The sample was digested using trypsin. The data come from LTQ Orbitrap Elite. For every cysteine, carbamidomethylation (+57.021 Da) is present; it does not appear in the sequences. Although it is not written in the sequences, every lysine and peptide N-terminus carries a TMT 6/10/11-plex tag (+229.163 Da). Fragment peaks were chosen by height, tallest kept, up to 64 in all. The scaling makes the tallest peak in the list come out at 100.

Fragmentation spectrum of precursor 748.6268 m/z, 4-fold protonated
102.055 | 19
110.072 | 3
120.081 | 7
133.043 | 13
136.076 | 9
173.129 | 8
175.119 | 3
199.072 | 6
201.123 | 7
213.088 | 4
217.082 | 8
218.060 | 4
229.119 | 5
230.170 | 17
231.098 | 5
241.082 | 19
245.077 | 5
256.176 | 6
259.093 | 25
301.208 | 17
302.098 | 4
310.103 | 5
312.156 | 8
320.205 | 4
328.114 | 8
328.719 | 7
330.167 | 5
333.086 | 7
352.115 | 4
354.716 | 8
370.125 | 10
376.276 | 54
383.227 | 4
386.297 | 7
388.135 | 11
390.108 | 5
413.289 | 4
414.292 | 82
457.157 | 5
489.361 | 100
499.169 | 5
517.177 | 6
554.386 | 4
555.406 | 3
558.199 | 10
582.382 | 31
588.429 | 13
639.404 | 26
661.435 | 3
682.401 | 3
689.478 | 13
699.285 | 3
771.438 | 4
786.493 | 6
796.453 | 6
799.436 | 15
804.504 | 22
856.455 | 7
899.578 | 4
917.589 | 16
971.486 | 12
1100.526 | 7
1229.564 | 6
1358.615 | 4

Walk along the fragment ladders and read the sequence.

Precursor at m/z 748.6268 and 4+, hence neutral mass 2990.478 Da.

Reading the y ions from the C-terminus, with water plus a proton (19.018) as the start:
y1 376.276: +357.258 = K(+229.16)
y2 489.361: +113.085 = L/I
y3 588.429: +99.068 = V
y4 689.478: +101.049 = T
y5 804.504: +115.026 = D
y6 917.589: +113.085 = L/I
From: last y ion; to: whole peptide (MH+); difference: 2073.90 = a gap that this step does not resolve

b series (read from the N-terminus; start 1.007, a proton):
b1 301.208: +300.201 = A with the terminal +229.16
b2 414.292: +113.084 = L/I
b4 582.382: +168.090 = maybe A + P; order not shown
b5 639.404: +57.022 = G
b6 799.436: +160.032 = C(+57.02)
b7 856.455: +57.019 = G
b8 971.486: +115.031 = D
b9 1100.526: +129.040 = E
b10 1229.564: +129.038 = E
b11 1358.615: +129.051 = E

From b 1358.615, y 917.589 and the neutral mass: 716.29 = a gap that this step does not resolve

Result: AL[gap 168.090]GCGDEEE[gap 716.29]LDTVLK, incomplete where a mass is shown. Read L as L or I.

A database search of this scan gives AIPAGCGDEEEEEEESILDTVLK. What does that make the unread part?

- PA: calculated 168.090, observed 168.090
- EEEESI: calculated 716.286, observed 716.29
Calculated mass 2990.468 Da; observed 2990.478 Da.

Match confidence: very strong
Fragment assignments: 376.276: y1 | 489.361: y2 | 588.429: y3 | 689.478: y4 | 804.504: y5 | 917.589: y6 | 301.208: b1 | 414.292: b2 | 582.382: b4 | 639.404: b5 | 799.436: b6 | 856.455: b7 | 971.486: b8 | 1100.526: b9 | 1229.564: b10 | 1358.615: b11 | 786.493: y5-H2O | 899.578: y6-H2O | 386.297: a2 | 554.386: a4 | 771.438: a6 | 173.129: int(SI-CO) | 199.072: int(ES-H2O) | 201.123: int(SI) | 217.082: int(ES) | 218.060: int(GC) | 229.119: int(LD) | 231.098: int(EE-CO) | 241.082: int(EE-H2O) | 245.077: int(DE) | 259.093: int(EE) | 302.098: int(GDE) | 312.156: int(ESI-H2O) | 330.167: int(ESI) | 333.086: int(CGD) | 370.125: int(EEE-H2O) | 388.135: int(EEE) | 390.108: int(GCGD) | 517.177: int(EEEE) | 558.199: int(PAGCGD) | 102.055: Imm-E | 133.043: Imm-C(cam) | 230.170: whole tag